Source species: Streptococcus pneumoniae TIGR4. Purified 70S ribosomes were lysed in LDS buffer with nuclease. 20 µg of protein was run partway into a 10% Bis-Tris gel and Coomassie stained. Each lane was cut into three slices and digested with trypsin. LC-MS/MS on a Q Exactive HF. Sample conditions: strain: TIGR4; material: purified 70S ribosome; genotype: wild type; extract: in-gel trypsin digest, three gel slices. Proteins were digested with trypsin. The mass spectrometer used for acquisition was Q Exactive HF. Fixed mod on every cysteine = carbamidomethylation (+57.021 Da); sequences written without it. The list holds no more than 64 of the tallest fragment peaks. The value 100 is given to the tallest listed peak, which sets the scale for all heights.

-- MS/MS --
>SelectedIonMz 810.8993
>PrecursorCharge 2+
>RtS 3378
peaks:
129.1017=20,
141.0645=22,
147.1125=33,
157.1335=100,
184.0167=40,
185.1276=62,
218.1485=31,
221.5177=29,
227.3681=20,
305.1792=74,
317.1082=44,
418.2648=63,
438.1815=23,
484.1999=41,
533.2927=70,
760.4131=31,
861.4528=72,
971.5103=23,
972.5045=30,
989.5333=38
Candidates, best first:
- ALSDNMQTNIDLSAK (confidence 99%)
PTMs: none; Molecular formula: C66H113N19O26S; Theoretical neutral mass: 1619.7825 Da; Mass error: +1.0 ppm; Intensity explained: 84%; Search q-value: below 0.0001; Protein match: Transcriptional regulator (SP_1942, A0A0H2US14); Taxon: Streptococcus pneumoniae
Identified fragments:
147.1125	y1
218.1485	y2
305.1792	y3
418.2648	y4
533.2927	y5
760.4131	y7
861.4528	y8
989.5333	y9
185.1276	b2
129.1017	y1-18
971.5103	y9-18
972.5045	y9-17
484.1999	b5-17
157.1335	a2
317.1082	internal SDN